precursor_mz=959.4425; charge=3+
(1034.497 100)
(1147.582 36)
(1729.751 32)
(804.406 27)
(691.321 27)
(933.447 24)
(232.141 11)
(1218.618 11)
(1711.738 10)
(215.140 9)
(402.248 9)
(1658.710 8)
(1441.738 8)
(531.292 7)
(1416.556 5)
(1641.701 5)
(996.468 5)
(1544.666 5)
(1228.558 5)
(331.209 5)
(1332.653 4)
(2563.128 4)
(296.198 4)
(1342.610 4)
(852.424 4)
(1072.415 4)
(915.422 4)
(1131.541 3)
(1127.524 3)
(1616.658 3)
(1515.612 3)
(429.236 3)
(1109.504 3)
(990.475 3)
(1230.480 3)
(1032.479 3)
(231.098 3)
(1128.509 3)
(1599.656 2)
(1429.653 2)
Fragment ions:
232.141,y2+
331.209,y3+
402.248,y4+
531.292,y5+
691.321,y6+
804.406,y7+
933.447,y8+
1034.497,y9+
1147.582,y10+
1218.618,y11+
1332.653,y12+
2563.128,y25+
215.140,b2+
429.236,b4+
852.424,b9+
1127.524,b12+
1228.558,b13+
1342.610,b14+
1429.653,b15+
1544.666,b16+
1658.710,b17+
1729.751,b18+
296.198,b3-H2O+
1109.504,b12-H2O+
1711.738,b18-H2O+
231.098,int. TE
Best candidate: LTVDGTAGHGSMTNSDNAITELC(+57.02)EAVGR (99%)
Modified residues: carbamidomethylation on C23
Chemical formula: C115H190N36O46S2
Calculated monoisotopic mass: 2875.3076 Da
Bonds covered: 19 of 27
From protein: Succinyl-diaminopimelate desuccinylase (dapE4, A0ABY3ZEZ4)
Organism: Streptomyces rimosus
Observed mass: 2875.306 Da

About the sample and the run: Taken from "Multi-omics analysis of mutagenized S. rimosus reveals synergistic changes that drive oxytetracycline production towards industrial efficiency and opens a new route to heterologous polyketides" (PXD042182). The sample was taken from Streptomyces rimosus subsp. rimosus. Experimental condition: material: cells. Protease used: trypsin. Recorded on Q Exactive HF. Charge deconvolution was applied to those fragments whose charge was readable.